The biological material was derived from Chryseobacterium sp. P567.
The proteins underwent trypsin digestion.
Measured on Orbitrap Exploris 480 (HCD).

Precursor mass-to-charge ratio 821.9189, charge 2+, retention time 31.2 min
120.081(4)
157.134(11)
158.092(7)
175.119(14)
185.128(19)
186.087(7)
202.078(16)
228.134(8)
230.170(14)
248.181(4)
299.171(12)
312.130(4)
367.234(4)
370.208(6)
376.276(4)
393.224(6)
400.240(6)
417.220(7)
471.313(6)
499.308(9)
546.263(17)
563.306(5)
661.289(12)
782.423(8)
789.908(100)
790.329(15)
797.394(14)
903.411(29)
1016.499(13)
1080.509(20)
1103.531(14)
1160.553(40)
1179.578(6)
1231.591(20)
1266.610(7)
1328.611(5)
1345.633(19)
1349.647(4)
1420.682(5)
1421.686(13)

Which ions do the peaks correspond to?
y1 (175.119); y3 (417.220); y4 (546.263); y5 (661.289); y6 (790.329); y7 (903.411); y8 (1016.499); y9 (1103.531); y10 (1160.553); y11 (1231.591); y12 (1345.633); b2 (185.128); y1-NH3 (158.092); y12-NH3 (1328.611); a2 (157.134); internal NA (186.087); internal IN (228.134); internal AIN (299.171); internal AINA (370.208)

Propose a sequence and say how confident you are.
* LAINAGSILEDENQR (confidence 90%)

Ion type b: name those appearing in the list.
b2.

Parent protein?
Insulinase family protein (EG352_10860, A0AAD0YVX6, Chryseobacterium indologenes), residues 56 to 70; the same sequence is also encoded elsewhere (other genes: 5).

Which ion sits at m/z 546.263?
That peak, m/z 546.263, is y4: the last 4 residues (ENQR), charge 1+.